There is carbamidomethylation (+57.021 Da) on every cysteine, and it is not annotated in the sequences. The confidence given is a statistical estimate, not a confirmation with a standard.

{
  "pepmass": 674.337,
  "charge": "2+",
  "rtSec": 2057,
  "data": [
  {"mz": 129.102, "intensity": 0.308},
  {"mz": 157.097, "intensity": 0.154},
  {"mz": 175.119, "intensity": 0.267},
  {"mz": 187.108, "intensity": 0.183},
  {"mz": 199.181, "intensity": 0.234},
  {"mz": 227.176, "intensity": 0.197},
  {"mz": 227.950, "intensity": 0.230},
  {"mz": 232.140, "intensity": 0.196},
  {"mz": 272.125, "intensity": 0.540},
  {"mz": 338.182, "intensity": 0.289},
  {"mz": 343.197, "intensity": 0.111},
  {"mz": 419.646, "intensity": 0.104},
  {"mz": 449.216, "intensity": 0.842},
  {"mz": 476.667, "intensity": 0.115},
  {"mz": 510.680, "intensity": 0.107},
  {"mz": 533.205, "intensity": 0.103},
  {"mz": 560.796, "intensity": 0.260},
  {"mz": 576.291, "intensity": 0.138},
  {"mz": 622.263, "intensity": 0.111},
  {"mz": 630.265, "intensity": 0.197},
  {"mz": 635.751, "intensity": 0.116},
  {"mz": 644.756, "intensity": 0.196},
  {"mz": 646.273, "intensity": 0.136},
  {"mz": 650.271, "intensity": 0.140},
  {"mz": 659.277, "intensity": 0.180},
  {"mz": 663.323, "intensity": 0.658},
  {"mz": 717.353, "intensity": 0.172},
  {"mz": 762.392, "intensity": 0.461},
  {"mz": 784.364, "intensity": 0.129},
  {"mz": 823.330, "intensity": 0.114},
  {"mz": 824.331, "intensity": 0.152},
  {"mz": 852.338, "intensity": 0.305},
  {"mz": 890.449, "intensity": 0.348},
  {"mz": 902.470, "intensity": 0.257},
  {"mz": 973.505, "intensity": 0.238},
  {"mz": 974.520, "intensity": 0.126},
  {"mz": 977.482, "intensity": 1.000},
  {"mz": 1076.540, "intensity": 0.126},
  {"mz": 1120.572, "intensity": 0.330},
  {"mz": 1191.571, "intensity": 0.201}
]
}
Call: GVDVSQVSWQSR
Match confidence: 99%
Modified residues: none
Chemical formula: C57H90N18O20
Monoisotopic mass: 1346.6579 Da
Share of listed intensity explained: 44%
Bonds covered: 8 of 11
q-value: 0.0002
Measured neutral mass: 1346.659 Da
Interpreted peaks:
y1: 175.119
y4: 576.291
y5: 663.323
y6: 762.392
y7: 890.449
y8: 977.482
y9: 1076.540
y10: 1191.571
b2: 157.097
b3: 272.125
a2: 129.102
int VS: 187.108

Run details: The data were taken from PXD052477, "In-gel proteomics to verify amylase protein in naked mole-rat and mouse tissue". Species listed for the study: Mus musculus and Heterocephalus glaber. Experimental condition: extract: in-gel tryptic digest. The proteins were cleaved with trypsin. MS instrument: Orbitrap Exploris 480 | fragmentation: HCD.